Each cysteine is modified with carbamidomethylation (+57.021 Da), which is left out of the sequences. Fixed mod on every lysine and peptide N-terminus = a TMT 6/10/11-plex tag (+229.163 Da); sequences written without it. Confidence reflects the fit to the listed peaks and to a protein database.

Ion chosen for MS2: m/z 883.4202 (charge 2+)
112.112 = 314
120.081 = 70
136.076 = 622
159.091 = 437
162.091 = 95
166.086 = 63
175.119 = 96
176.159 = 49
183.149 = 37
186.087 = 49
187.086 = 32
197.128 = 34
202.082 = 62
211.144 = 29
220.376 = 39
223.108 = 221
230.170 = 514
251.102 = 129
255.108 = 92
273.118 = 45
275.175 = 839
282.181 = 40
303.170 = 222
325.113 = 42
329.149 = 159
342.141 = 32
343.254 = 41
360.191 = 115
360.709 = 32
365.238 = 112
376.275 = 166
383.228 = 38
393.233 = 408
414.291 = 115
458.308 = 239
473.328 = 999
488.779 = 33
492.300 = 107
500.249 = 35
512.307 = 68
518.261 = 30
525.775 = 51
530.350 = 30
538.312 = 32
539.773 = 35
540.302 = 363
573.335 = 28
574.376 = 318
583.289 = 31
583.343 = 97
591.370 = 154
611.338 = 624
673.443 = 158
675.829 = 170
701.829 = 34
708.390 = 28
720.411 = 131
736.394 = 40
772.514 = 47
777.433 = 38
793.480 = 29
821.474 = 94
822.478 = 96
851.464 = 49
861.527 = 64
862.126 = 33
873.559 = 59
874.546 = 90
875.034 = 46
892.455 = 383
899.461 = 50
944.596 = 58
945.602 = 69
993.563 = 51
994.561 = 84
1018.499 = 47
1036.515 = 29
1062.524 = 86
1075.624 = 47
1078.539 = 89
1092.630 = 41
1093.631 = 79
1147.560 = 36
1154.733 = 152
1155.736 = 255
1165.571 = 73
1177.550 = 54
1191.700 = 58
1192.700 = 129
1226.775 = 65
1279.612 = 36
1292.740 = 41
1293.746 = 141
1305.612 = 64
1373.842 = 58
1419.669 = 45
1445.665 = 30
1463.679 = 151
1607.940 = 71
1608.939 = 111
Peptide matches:
#1 YVVEGDWSNASYF [0.99]
Mods: only the fixed ones
Chemical formula: C80[13C]4H113N16[15N]O25
Calculated monoisotopic mass: 1764.8198 Da
Precursor mass error: +3.4 ppm
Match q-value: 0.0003
Protein match: 3-phosphoshikimate 1-carboxyvinyltransferase (aroA, A0ABX6NGV2)
Position in protein: 258-270
Taxon: Oceanidesulfovibrio marinus
Precursor neutral mass: 1764.826 Da
Termini: one end was not made by the enzyme
Order not shown by the fragments: A10-S11
Matched peaks:
| m/z | ion |
|---|---|
| 166.09 | y1 |
| 329.15 | y2 |
| 393.23 | b1 |
| 492.30 | b2 |
| 591.37 | b3 |
| 720.41 | b4 |
| 777.43 | b5 |
| 892.46 | b6 |
| 1078.54 | b7 |
| 1165.57 | b8 |
| 1279.61 | b9 |
| 1147.56 | b8-H2O |
| 1419.67 | b11-H2O |
| 365.24 | a1 |
| 255.11 | internal SNA-H2O |
| 273.12 | internal SNA |
| 120.08 | imm. F |
| 136.08 | imm. Y |
| 159.09 | imm. W |
| 230.17 | whole tag |

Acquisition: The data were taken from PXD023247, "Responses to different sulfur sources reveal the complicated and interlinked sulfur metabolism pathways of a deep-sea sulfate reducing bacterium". The sample originates from Oceanidesulfovibrio marinus. Sample details: run type: fraction series; strain: CS1; material: cells. Digest: trypsin. Spectra from Q Exactive Plus, fragmentation method HCD.